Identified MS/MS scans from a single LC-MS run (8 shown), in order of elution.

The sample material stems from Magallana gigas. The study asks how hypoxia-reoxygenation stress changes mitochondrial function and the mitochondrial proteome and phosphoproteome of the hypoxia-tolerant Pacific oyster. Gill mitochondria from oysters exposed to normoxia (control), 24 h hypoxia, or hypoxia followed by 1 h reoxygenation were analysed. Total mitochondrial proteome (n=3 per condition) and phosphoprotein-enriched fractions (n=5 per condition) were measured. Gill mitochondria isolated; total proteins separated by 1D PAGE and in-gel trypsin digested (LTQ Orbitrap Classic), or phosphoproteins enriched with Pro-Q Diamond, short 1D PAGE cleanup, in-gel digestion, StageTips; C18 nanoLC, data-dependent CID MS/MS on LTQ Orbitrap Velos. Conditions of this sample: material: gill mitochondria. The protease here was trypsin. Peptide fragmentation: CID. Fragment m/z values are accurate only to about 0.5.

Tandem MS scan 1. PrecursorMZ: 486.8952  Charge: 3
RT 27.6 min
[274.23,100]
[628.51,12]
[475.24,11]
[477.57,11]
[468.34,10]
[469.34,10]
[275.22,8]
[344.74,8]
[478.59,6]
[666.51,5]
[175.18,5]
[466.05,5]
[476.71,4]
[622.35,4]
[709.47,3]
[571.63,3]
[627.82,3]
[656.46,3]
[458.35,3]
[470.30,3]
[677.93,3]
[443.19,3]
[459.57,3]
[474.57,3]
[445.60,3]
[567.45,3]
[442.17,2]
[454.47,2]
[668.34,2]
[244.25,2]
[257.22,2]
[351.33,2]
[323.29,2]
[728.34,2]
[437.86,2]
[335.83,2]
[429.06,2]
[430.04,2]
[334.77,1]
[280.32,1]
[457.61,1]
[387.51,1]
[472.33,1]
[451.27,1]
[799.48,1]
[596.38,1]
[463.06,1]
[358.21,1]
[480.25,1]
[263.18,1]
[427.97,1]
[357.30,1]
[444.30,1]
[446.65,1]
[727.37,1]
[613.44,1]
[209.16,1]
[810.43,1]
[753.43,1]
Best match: NTNKFWTGM(+15.99)SEK (confidence 90%)
Mods: oxidation on M9 | Precursor error: +2.0 ppm | Neutral mass: 1457.664 Da
Explained peaks:
ion	m/z
y6	668.34
y10^2	622.35
b4	458.35
b8^2	475.24

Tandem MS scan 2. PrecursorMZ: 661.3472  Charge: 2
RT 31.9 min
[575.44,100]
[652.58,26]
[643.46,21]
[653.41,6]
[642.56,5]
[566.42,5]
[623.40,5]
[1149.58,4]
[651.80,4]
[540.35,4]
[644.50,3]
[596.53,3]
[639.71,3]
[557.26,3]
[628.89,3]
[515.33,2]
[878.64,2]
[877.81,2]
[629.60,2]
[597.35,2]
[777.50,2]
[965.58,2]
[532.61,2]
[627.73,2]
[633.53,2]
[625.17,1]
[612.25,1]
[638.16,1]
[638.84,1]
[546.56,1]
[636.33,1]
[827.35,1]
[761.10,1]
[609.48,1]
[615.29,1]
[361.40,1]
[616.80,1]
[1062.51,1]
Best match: ATPSSTTDSLTIK (confidence 99%)
Mods: none | Precursor error: +1.9 ppm | Neutral mass: 1320.680 Da
Explained peaks:
ion	m/z
y8	878.64
y11	1149.58
y11^2	575.44
y11-H2O^2	566.42
precursor-H2O^2	652.58

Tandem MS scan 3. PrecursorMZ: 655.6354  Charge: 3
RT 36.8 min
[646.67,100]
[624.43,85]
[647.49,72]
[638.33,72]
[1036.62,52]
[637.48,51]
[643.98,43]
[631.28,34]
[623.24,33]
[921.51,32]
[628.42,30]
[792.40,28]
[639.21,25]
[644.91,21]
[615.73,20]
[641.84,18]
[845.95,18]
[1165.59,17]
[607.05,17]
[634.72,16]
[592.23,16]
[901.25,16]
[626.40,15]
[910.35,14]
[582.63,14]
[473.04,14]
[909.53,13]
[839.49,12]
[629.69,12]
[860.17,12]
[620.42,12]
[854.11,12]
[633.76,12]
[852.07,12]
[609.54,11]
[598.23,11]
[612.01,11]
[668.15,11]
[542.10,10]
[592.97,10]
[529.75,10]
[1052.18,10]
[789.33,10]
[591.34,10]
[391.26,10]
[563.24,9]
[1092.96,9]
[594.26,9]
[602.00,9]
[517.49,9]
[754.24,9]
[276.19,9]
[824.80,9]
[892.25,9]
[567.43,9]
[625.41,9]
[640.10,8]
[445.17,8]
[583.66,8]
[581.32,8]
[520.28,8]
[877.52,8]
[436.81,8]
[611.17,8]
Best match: QTDTANEM(+15.99)ADQIDQLQK (confidence 90%)
Mods: oxidation on M8 | Precursor error: +2.6 ppm | Neutral mass: 1963.884 Da
Explained peaks:
ion	m/z
y7^2	436.81
y9^2	529.75
b11^2	611.17
b14^2	789.33
b15^2	845.95
y5 or b6	631.28
y11^2 or b12^2	668.15

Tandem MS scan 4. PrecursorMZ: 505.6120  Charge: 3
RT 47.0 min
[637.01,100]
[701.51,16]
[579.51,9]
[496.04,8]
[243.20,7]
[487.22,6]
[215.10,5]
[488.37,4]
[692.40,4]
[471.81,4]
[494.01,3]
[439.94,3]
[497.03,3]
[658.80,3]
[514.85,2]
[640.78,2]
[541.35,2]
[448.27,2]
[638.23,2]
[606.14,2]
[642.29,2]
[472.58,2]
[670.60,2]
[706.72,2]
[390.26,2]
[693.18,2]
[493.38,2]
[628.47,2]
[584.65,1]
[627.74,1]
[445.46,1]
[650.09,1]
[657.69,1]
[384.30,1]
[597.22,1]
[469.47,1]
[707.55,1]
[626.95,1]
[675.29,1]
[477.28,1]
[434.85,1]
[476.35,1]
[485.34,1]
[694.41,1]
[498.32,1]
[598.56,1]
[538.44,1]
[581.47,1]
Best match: LEDEGGLVASLQRK (confidence 90%)
Mods: none | Precursor error: +2.7 ppm | Neutral mass: 1513.814 Da
Explained peaks:
ion	m/z
y10^2	514.85
y11^2	579.51
y12^2	637.01
y13^2	701.51
b2	243.20
b4	487.22
y13-H2O^2	692.40
a2	215.10

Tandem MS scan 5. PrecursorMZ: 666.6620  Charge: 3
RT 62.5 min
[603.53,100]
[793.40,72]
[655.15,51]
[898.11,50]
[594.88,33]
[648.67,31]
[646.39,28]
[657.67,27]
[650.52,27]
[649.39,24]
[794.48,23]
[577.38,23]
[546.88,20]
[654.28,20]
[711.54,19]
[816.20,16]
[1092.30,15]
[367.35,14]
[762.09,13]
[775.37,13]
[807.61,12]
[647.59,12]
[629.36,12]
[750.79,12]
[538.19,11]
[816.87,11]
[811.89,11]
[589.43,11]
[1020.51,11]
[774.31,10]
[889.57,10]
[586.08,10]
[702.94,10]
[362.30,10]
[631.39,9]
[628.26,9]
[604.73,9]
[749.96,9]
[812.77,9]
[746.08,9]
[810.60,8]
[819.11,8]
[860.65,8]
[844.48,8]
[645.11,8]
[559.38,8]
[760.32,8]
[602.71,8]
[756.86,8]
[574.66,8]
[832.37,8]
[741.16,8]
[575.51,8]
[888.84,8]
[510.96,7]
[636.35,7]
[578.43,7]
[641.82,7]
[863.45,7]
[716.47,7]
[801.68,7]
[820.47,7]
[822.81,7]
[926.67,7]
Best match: M(+15.99)LTAGSSWQNLESPLYGK (confidence 90%)
Mods: oxidation on M1 | Precursor error: +3.9 ppm | Neutral mass: 1996.964 Da
Explained peaks:
ion	m/z
y3	367.35
y7	793.40
y9	1020.51
y9^2	510.96
y15^2	819.11
b3	362.30
b10^2	546.88
b11^2	603.53
b16^2	898.11
b8-H2O	832.37
b15-H2O^2	807.61
a7	636.35
y5 or b6	577.38
y6-H2O or b7-H2O	646.39
y12^2 or b13^2	711.54
y7 iso1	794.48

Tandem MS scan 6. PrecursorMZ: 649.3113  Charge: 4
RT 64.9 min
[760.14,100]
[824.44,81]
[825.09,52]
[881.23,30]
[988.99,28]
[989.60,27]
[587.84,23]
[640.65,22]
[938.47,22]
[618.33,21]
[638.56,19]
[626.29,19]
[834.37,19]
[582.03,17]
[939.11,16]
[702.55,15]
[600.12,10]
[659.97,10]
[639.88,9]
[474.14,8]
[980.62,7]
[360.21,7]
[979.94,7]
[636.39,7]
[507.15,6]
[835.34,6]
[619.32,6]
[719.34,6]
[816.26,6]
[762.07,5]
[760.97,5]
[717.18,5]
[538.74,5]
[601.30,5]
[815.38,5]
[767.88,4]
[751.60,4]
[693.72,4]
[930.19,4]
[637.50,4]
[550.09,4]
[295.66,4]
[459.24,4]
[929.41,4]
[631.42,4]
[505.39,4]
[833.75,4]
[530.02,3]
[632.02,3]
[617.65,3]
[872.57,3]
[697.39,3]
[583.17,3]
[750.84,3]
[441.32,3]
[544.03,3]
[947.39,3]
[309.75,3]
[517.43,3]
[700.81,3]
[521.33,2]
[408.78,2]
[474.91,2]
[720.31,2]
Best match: FQQTITDLEDQLEEEEQSRQK (confidence 99%)
Mods: none | Precursor error: +0.7 ppm | Neutral mass: 2593.216 Da
Explained peaks:
ion	m/z
y10^2	638.56
y11^2	702.55
y12^2	760.14
y13^2	824.44
y14^2	881.23
y15^2	938.47
y15^3	626.29
y16^2	988.99
b5	618.33
b6	719.34
b7	834.37
b8	947.39
b5 iso1	619.32
b6 iso1	720.31
b7 iso1	835.34

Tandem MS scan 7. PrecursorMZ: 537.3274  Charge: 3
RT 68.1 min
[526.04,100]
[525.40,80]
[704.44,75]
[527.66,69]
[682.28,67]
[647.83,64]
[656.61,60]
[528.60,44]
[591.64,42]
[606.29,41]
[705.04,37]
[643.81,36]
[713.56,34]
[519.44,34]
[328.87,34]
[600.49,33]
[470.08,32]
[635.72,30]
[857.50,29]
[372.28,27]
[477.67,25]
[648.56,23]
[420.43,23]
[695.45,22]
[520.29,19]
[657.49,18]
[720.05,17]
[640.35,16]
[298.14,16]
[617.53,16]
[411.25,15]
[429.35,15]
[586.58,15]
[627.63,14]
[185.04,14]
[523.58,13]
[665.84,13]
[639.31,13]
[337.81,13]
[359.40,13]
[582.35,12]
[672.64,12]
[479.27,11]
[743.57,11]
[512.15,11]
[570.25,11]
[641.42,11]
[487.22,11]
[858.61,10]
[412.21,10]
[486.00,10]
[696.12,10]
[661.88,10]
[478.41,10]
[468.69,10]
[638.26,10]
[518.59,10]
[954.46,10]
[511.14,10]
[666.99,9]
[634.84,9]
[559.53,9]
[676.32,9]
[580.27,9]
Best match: ALILQTLNSPSLAIR (confidence 99%)
Mods: none | Precursor error: +2.5 ppm | Neutral mass: 1608.960 Da
Explained peaks:
ion	m/z
y3	359.40
y5	559.53
y6^2	328.87
y7	743.57
y7^2	372.28
y8	857.50
y8^2	429.35
y9^2	486.00
y11^2	600.49
y13^2	713.56
b2	185.04
b3	298.14
b4	411.25
b6	640.35
b9	954.46
b13^2	661.88
b12-H2O^2	617.53
y6 or y12^2	656.61
y8 iso1	858.61

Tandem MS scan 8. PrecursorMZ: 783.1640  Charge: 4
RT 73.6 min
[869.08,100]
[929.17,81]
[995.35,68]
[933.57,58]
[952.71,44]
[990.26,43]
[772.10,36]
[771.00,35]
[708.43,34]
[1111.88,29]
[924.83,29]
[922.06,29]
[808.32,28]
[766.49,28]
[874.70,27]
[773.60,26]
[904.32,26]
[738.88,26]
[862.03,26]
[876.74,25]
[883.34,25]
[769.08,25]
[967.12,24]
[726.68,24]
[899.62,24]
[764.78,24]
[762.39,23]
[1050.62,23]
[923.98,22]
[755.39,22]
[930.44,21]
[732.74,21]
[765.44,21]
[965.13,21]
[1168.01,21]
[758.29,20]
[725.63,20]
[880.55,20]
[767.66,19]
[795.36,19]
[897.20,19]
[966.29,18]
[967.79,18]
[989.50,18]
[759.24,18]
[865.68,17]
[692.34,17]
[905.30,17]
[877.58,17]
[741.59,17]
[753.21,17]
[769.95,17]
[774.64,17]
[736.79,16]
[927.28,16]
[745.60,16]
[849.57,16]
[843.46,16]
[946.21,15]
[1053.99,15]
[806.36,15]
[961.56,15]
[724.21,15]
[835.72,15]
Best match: NHLISSSSELAALKVWELQDLSYQAAQK (confidence 99%)
Mods: none | Precursor error: +4.0 ppm | Neutral mass: 3128.627 Da
Explained peaks:
ion	m/z
y6	708.43
y7	795.36
b14^2	726.68
b16^2	869.08
b17^2	933.57
b18^2	990.26
b25^3	929.17
b26^3	952.71
b27^3	995.35